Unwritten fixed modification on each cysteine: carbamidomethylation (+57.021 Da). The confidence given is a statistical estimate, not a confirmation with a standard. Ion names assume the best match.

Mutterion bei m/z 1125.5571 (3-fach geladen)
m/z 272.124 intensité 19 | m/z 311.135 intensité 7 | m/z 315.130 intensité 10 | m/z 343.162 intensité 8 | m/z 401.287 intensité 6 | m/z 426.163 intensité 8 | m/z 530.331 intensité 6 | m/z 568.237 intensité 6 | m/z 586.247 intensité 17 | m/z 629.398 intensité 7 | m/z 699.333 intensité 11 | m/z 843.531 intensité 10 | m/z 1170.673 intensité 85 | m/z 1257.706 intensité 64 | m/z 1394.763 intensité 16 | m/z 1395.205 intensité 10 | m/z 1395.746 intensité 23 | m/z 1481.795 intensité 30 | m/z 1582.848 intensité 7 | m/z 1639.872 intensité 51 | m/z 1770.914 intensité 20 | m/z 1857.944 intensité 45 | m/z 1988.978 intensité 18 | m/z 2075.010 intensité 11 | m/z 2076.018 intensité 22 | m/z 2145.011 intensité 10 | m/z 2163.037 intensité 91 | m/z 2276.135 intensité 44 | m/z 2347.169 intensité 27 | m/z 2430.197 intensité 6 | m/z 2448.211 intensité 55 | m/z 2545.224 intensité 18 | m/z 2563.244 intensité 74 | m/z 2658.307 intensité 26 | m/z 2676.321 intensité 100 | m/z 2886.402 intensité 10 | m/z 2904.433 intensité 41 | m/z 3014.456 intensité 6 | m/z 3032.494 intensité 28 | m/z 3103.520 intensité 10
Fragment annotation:
401.29 → y3 +ILR
530.33 → y4 +E
629.40 → y5 +V
843.53 → y7 +TI
1170.67 → y10 +PTE
1257.71 → y11 +S
1394.76 → y12 +H
1481.80 → y13 +S
1582.85 → y14 +T
1639.87 → y15 +G
1770.91 → y16 +M
1857.94 → y17 +S
1988.98 → y18 +M
2076.02 → y19 +S
2163.04 → y20 +S
2276.14 → y21 +I
2347.17 → y22 +A
2448.21 → y23 +T
2563.24 → y24 +D
2676.32 → y25 +L
1395.21 → y26^2 +I
2904.43 → y27 +D
3032.49 → y29 +GA
3103.52 → y30 +A
272.12 → b3 +AAE
343.16 → b4 +A
586.25 → b7 +GAD
699.33 → b8 +I
2430.20 → y23-H2O
2545.22 → y24-H2O
2658.31 → y25-H2O
2886.40 → y27-H2O
568.24 → b7-H2O
315.13 → int(AGAD)
Assignment: AAEAGADILDTAISSMSMGTSHSPTETIVEILR, almost certain
Modifications: none
Formula: C141H236N38O53S2
Share of listed intensity explained: 94%
Source protein: Oxaloacetate decarboxylase alpha chain (oadA, A0A0B7GW12)
Location: 218-250
Measured neutral mass: 3373.649 Da

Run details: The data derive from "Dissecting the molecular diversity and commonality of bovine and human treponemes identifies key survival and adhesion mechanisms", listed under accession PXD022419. Digestion enzyme: trypsin. Instrument = Q Exactive.